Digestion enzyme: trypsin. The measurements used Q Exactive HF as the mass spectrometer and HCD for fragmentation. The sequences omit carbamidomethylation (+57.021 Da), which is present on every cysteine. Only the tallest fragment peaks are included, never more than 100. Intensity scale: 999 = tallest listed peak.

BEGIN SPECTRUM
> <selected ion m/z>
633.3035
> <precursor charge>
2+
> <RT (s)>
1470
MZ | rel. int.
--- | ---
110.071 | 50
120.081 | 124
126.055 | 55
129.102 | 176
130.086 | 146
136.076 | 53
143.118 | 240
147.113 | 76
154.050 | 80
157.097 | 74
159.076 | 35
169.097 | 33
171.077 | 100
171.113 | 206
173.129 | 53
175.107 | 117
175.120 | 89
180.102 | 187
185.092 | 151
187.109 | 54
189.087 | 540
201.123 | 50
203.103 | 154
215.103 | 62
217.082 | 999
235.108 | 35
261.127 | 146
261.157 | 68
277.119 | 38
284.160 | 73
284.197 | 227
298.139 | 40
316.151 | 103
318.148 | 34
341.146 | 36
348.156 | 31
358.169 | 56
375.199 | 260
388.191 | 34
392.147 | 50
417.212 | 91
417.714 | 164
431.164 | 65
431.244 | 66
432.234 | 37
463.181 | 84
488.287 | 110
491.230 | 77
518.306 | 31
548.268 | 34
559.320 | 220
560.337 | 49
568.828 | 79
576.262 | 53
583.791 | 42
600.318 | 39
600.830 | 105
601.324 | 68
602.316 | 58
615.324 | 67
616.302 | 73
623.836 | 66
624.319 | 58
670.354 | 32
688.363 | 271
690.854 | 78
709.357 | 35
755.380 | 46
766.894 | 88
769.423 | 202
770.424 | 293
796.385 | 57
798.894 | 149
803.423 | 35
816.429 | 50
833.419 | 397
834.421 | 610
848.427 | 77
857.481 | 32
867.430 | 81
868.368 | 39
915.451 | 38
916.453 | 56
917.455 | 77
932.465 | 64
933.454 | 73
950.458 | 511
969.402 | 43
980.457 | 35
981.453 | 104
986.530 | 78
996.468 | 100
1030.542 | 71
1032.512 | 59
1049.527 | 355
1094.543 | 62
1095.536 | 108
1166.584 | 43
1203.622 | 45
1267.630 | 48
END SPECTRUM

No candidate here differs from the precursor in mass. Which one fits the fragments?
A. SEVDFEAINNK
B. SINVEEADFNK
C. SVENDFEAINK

A fits best. How many b and y ions match? 10 for A, 3 for B and 5 for C.

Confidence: near certain, 99%
Fragment ions: 217.082 b2, 189.087 a2, 950.458 y8, 1049.527 y9, 688.363 y6, 375.199 y3, 559.320 y5, 129.102 y1-18, 130.086 y1-17, 120.081 imm F, 488.287 y4, 316.151 b3, 463.181 internal DFEA, 147.113 y1, 261.157 y2, 358.169 y3-17, 392.147 internal DFE, 298.139 b3-18, 670.354 y6-18, 348.156 internal FEA